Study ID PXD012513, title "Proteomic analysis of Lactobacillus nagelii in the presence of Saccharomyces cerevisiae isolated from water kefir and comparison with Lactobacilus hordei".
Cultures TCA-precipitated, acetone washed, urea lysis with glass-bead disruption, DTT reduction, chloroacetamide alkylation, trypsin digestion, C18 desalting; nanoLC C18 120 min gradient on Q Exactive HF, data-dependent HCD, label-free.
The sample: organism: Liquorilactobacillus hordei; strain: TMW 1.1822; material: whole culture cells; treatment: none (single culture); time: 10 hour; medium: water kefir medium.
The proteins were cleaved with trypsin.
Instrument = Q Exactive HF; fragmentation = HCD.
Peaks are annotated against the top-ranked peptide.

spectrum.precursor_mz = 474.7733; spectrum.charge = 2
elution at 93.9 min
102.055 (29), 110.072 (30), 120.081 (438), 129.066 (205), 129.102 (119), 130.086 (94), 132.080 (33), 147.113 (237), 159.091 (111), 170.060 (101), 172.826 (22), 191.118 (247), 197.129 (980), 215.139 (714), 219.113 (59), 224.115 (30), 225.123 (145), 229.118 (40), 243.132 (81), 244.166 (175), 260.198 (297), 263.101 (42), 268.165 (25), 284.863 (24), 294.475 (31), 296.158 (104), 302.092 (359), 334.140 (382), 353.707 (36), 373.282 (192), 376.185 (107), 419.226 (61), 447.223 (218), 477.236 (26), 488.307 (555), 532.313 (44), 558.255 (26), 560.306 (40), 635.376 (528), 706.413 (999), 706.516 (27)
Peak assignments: a(1) 102.055; immonium F 120.081; y(1)-H2O 129.102; y(1)-NH3 130.086; y(1) 147.113; int AF-CO 191.118; a(2) 215.139; int AF 219.113; b(2)-H2O 225.123; int DL 229.118; b(2) 243.132; y(2) 260.198; int FD 263.101; b(3)-H2O 296.158; int AFD 334.140; y(6)^2 353.707; y(3) 373.282; int FDL 376.185; int IAFD 447.223; y(4) 488.307; b(5)-H2O 558.255; y(5) 635.376; y(6) 706.413
First choice: EIAFDLLK, probability 0.99
Chemical formula: C45H73N9O13; Mass error: -0.8 ppm; Explained intensity: 71%; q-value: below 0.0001; Source protein: HAD family hydrolase (BSQ49_04750, A0A3Q8CCX1); Position in protein: 89-96; Organism: Liquorilactobacillus hordei; Precursor neutral mass: 947.532 Da; Stretches of unproven order: E1-I2